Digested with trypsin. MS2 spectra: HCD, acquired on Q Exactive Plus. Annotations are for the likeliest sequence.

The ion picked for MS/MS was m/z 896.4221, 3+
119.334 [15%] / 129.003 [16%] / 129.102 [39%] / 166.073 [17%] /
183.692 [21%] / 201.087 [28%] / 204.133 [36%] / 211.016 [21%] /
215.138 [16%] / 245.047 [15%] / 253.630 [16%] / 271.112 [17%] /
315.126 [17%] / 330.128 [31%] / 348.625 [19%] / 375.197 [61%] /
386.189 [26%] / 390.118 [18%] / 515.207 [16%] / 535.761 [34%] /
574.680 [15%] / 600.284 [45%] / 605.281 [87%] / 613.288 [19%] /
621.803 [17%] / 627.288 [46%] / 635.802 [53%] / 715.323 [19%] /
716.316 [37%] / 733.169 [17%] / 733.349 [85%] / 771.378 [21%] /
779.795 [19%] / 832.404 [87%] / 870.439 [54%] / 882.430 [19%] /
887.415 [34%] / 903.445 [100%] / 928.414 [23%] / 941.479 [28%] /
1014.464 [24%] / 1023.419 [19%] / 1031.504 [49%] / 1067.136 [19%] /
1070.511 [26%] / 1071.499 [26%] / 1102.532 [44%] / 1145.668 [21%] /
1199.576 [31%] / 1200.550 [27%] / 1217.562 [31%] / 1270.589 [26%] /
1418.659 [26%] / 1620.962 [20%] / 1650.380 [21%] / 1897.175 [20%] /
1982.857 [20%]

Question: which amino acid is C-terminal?
Residue: lysine (K).

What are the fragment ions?
204.133: y(2) +GK | 375.197: y(4) +GN | 605.281: y(6) +TE | 733.349: y(7) +Q | 832.404: y(8) +V | 903.445: y(9) +A | 1031.504: y(10) +Q | 1102.532: y(11) +A | 1217.562: y(12) +D | 771.378: b(7) | 386.189: b(7)(2+) | 870.439: b(8) +V | 941.479: b(9) +A | 1070.511: b(10) +E | 535.761: b(10)(2+) | 1199.576: b(11) +E | 600.284: b(11)(2+) | 1270.589: b(12) +A | 635.802: b(12)(2+) | 928.414: b(18)(2+) | 129.102: y(1)-H2O | 715.323: y(7)-H2O | 716.316: y(7)-NH3 | 1014.464: y(10)-NH3 | 1200.550: y(12)-NH3 | 627.288: b(12)-NH3(2+) | 201.087: int. AE | 315.126: int. DAQ | 330.128: int. AEE

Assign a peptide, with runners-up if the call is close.
KQANTNNVAEEAAEDAQAVQTEGNGK
Assignment confidence: 99%

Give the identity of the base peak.
m/z 903.445 is assigned as y(9), that is, the last 9 residues (AVQTEGNGK), charge 1+.